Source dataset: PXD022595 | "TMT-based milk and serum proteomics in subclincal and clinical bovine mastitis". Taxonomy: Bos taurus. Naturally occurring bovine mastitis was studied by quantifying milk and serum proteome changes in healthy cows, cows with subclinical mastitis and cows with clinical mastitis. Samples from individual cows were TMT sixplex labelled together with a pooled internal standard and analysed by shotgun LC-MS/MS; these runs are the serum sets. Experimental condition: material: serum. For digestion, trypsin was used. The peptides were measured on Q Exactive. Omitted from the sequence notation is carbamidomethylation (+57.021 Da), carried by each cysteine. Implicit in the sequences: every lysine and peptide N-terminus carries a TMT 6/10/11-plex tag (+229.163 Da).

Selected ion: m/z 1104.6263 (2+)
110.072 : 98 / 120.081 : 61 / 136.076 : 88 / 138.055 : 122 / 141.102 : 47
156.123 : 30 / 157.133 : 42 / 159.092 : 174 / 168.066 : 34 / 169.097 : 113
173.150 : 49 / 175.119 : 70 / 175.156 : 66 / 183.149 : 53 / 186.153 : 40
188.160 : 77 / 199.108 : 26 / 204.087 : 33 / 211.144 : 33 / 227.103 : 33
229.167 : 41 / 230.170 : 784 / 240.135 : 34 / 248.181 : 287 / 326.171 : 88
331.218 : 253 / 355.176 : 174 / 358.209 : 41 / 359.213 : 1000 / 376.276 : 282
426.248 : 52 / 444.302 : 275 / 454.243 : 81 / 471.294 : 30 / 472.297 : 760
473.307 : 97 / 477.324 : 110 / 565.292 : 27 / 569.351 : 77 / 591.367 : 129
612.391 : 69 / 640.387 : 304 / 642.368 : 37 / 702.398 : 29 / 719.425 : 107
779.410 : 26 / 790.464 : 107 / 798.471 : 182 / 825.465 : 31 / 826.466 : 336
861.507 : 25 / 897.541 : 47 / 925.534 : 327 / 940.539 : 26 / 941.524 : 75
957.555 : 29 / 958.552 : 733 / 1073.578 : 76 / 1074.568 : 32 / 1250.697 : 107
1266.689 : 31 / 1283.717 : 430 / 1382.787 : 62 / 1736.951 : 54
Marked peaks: 376.276 [y1], 477.324 [y2], 591.367 [y3], 719.425 [y4], 790.464 [y5], 861.507 [y6], 958.552 [y7], 1073.578 [y8], 1283.717 [y10], 642.368 [y10++], 1382.787 [y11], 1736.951 [y14], 359.213 [b1], 472.297 [b2], 569.351 [b3], 640.387 [b4], 826.466 [b5], 925.534 [b6], 1250.697 [b9], 702.398 [y4-NH3], 940.539 [y7-H2O], 941.524 [y7-NH3], 1266.689 [y10-NH3], 331.218 [a1], 444.302 [a2], 612.391 [a4], 798.471 [a5], 897.541 [a6], 141.102 [internal PA-CO], 169.097 [internal PA], 183.149 [internal IP-CO], 211.144 [internal IP], 240.135 [internal PAA], 326.171 [internal PLD], 355.176 [internal PAW], 454.243 [internal PAWV], 159.092 [imm W], 230.170 [tag ion]
Top hit: EIPAWVPLDPAAQNTK
Certainty: confident
Elemental formula: C96[13C]8H164N22[15N]2O28
Intensity explained: 83%
Backbone bonds with an ion: 14 of 15
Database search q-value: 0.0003
Protein: Zinc-alpha-2-glycoprotein (AZGP1, Q3ZCH5)
Protein positions: 147-162
Taxon: Bos taurus
Precursor neutral mass: 2207.238 Da
Residues whose order the peaks leave open: P7-L8